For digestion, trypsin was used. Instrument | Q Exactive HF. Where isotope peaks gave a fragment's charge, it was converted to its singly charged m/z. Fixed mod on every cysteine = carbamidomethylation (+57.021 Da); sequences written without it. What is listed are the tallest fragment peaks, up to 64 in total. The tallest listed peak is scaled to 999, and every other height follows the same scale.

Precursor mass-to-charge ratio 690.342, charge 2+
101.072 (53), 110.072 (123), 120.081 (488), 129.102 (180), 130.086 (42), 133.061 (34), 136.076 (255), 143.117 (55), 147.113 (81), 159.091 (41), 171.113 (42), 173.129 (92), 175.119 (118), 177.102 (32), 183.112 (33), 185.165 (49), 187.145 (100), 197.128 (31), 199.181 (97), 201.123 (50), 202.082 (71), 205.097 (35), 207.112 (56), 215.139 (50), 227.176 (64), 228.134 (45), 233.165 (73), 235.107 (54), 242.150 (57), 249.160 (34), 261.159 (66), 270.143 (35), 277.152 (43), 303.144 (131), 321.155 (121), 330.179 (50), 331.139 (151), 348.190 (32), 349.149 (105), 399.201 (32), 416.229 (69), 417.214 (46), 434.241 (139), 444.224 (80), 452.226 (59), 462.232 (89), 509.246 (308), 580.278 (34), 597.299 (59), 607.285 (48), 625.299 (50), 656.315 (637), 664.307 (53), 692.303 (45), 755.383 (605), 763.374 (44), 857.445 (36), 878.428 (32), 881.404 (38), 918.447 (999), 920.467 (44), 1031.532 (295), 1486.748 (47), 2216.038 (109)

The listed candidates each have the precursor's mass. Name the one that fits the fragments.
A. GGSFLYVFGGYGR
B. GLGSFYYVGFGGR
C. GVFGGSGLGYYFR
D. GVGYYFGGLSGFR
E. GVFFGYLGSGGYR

A, which is GGSFLYVFGGYGR. Series b and y, matched ions: 11 for A, 7 for B, 1 for C, 1 for D and 2 for E.

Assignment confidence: confident, 99%
Marked peaks: 120.081 -> imm F, 136.076 -> imm Y, 175.119 -> y1, 177.102 -> int. FG-28, 202.082 -> b3, 205.097 -> int. FG, 207.112 -> int. SF-28, 233.165 -> int. FL-28, 235.107 -> int. SF, 249.160 -> int. LY-28, 261.159 -> int. FL, 277.152 -> int. LY, 321.155 -> a4, 330.179 -> int. SFL-18, 331.139 -> b4-18, 348.190 -> int. SFL, 349.149 -> b4, 434.241 -> a5, 444.224 -> b5-18, 452.226 -> y4, 462.232 -> b5, 509.246 -> y5, 597.299 -> a6, 607.285 -> b6-18, 625.299 -> b6, 656.315 -> y6, 755.383 -> y7, 918.447 -> y8, 1031.532 -> y9